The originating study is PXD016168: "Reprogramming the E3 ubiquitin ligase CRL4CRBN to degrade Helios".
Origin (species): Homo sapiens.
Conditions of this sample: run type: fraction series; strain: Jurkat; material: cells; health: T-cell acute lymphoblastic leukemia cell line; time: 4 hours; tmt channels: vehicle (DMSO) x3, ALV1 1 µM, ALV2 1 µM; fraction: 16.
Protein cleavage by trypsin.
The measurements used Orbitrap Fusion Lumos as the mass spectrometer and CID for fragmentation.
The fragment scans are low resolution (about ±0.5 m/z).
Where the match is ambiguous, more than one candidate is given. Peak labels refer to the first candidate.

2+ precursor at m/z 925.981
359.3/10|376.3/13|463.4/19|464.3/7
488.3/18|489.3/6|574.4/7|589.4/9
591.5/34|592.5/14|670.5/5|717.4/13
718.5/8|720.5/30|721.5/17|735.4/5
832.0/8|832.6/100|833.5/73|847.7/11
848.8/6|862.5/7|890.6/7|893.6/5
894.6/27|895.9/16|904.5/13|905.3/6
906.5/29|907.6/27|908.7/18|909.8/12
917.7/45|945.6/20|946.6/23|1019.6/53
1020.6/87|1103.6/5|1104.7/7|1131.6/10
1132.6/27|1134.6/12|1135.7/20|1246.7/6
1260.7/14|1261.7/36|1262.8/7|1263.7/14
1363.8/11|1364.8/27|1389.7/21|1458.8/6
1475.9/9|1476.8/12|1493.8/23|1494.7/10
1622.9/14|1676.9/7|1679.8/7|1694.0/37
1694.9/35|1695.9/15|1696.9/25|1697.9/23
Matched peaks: y1 +K[+229.1629] (376.3), y2 +S (463.4), y3 +Q (591.5), y4 +E (720.5), y5 +W (906.5), y6 +L (1019.6), y7 +D (1134.6), y9 +TQ (1363.8), b1 +[+229.1629]-E (359.3), b2 +E (488.3), b3 +T (589.4), b4 +Q (717.4), b5 +D (832.6), b6 +L (945.6), b7 +W (1131.6), b8 +E (1260.7), y3-NH3 (574.4), b10-NH3 (1458.8), a7 (1103.6), y2 13C (464.3), b2 13C (489.3), y3 13C (592.5), y4 13C (721.5)
Sequence: [+229.1629]-EETQDLWEQSK[+229.1629]
Estimated confidence: 0.99
Mods: a TMT 6/10/11-plex tag on the N-terminus and a TMT 6/10/11-plex tag on K11; Explained intensity: 37%; Bond coverage: 10 of 10; Source protein: Nucleic acid dioxygenase ALKBH1 (ALKBH1, Q13686); Precursor neutral mass: 1849.947 Da